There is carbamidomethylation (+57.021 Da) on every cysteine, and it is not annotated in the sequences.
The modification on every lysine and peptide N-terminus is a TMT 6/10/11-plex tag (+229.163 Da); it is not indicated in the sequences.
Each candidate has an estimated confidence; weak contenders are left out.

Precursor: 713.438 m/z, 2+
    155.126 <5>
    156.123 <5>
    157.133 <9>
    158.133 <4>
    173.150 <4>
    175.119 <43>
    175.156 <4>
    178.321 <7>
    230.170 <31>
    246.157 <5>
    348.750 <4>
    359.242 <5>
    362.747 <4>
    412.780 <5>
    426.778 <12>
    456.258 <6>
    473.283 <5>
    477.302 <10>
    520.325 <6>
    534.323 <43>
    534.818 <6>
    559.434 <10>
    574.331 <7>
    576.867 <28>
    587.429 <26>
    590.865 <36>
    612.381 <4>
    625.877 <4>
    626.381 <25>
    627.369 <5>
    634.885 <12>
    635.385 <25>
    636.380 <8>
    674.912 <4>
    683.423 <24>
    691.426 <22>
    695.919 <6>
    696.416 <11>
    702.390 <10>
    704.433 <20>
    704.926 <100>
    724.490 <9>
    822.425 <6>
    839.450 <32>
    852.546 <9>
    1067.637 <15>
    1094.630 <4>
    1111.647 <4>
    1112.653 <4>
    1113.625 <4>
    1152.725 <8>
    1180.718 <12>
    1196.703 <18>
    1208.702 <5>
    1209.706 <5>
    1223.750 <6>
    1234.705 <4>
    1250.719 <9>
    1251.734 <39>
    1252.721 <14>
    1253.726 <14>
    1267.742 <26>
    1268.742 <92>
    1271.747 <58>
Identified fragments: y1 at 175.12 | y2 at 246.16 | y3 at 359.24 | y4 at 473.28 | y5 at 574.33 | y6 at 702.39 | y7 at 839.45 | b1 at 587.43 | b2 at 724.49 | b3 at 852.55 | b4^2+ at 477.30 | b5 at 1067.64 | b5^2+ at 534.32 | b6 at 1180.72 | b6^2+ at 590.87 | b7^2+ at 626.38 | y4-17 at 456.26 | y7-17 at 822.43 | a1 at 559.43 | a6 at 1152.73 | p-18^2+ at 704.43 | p-17^2+ at 704.93 | tag ion at 230.17
Suggested sequence: KHQTNLAR (99%)
Share of listed intensity explained: 47% | From protein: Splicing factor 3A subunit 2 (SF3A2, Q15428) | Stretches of unproven order: none

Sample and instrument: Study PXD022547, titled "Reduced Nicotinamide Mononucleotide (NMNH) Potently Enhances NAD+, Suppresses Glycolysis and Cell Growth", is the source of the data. The biological source of the sample is Homo sapiens. Sample details: material: cultured cells. The proteins had been digested by trypsin. MS instrument: Orbitrap Fusion Lumos | fragmentation: HCD.